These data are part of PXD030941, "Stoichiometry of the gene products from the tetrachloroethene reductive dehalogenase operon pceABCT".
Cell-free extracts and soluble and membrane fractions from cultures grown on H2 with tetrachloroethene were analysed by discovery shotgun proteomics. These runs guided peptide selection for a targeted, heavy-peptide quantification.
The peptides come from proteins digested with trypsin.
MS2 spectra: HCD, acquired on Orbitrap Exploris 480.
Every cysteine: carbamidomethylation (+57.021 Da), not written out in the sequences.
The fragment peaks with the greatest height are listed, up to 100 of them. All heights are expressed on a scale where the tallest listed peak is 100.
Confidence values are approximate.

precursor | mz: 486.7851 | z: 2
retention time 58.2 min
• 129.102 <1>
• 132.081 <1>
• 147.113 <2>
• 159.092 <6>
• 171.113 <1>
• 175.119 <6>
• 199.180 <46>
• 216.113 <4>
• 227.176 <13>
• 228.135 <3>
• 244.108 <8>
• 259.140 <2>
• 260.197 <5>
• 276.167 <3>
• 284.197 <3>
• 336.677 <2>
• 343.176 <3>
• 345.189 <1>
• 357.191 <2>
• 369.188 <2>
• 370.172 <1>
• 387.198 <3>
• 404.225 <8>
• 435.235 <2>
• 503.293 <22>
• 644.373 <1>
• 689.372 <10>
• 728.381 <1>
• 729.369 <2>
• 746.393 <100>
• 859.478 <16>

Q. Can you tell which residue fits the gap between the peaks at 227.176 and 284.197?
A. A difference of 57.021 is observed; it matches glycine (G), residue mass 57.021.

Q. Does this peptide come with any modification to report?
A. No modifications to list.

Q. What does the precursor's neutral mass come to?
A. The neutral mass is 971.556 Da, from (m/z − 1.00728) × 2.

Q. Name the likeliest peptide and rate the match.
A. LLGWVQTR
Confidence in the match: 99%

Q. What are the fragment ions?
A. 746.393 y6 | 199.180 a2 | 503.293 y4 | 859.478 y7 | 227.176 b2 | 689.372 y5 | 404.225 y3 | 244.108 internal GW | 159.092 imm. W | 175.119 y1 | 216.113 internal GW-CO | 387.198 y3-NH3 | 284.197 b3 | 228.135 internal VQ | 276.167 y2 | 343.176 internal GWV | 729.369 y6-NH3 | 259.140 y2-NH3 | 336.677 y5-NH3++ | 357.191 internal LGW | 728.381 y6-H2O | 171.113 internal LG | 345.189 y5++

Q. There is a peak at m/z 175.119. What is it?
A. Peak at m/z 175.119, assigned y1: the last residue (R), charge 1+.

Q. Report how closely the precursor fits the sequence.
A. A theoretical m/z of 486.7849 puts the error at +0.4 ppm.

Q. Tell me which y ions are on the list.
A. y1, y2, y3, y4, y5, y6 and y7.